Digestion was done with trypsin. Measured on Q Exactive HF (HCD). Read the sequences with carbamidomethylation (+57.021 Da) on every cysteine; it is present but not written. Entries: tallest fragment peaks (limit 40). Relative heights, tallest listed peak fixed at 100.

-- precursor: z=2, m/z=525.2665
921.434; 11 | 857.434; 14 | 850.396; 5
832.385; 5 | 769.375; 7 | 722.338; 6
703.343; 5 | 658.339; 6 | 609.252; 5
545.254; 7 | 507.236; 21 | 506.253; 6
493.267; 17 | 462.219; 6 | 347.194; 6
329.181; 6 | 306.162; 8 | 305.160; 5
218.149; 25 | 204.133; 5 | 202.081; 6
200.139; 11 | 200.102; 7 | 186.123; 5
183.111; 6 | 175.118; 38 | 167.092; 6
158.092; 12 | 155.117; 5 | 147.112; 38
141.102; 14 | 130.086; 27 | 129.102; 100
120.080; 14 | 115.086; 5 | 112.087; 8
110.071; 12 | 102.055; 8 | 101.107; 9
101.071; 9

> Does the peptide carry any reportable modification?
Yes. To be listed: oxidation on M5.

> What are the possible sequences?
KAQIM(ox)DEAK
Confidence in the match: 99%
Alternative assignments: none in contention

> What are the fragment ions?
ion	m/z
y1	147.112
y2	218.149
y3	347.194
y4	462.219
y5	609.252
y6	722.338
y7	850.396
y8	921.434
b2	200.139
b6	703.343
b7	832.385
y1-H2O	129.102
y1-NH3	130.086
y3-H2O	329.181
y5-CH4SO	545.254
y6-CH4SO	658.339
y8-CH4SO	857.434
b2-NH3	183.111
a1	101.107
parent-CH4SO 2+	493.267
immonium Q	101.071
immonium E	102.055

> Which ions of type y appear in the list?
y1, y2, y3, y4, y5, y6, y7 and y8.

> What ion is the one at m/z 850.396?
m/z: 850.396 | Ion: y7 | Description: the last 7 residues (QIMDEAK), charge 1+